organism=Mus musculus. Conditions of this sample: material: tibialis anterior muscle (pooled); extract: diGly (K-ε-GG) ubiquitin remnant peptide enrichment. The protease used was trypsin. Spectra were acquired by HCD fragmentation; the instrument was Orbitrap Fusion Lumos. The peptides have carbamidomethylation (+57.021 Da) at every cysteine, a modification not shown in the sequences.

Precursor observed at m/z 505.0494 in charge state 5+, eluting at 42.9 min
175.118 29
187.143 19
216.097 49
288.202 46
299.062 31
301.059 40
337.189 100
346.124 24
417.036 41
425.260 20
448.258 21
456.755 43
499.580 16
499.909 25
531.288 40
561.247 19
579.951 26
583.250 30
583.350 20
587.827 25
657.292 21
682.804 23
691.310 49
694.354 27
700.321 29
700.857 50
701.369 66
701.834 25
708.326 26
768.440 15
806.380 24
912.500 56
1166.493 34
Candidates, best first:
1. SQAQDSGHQPEFSLPGSTK(+114.04)HLR (confidence 0.90)
Modifications: a diglycine remnant of ubiquitin on K19; Chemical formula: C106H165N35O37; Error: +0.0 ppm; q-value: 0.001; Protein match: Myomegalin (Pde4dip, Q80YT7); Residues: 1143-1164; Taxon: Mus musculus; Residues whose order the peaks leave open: S1-Q2, A3-E11, F12-L14, G16-S17, T18-K19
Fragment ions:
m/z 337.189: y8(3+)
m/z 912.500: y7
m/z 216.097: b2
m/z 288.202: y2
m/z 456.755: y7(2+)
m/z 583.250: b11(2+)
m/z 175.118: y1
m/z 425.260: y3
m/z 768.440: y5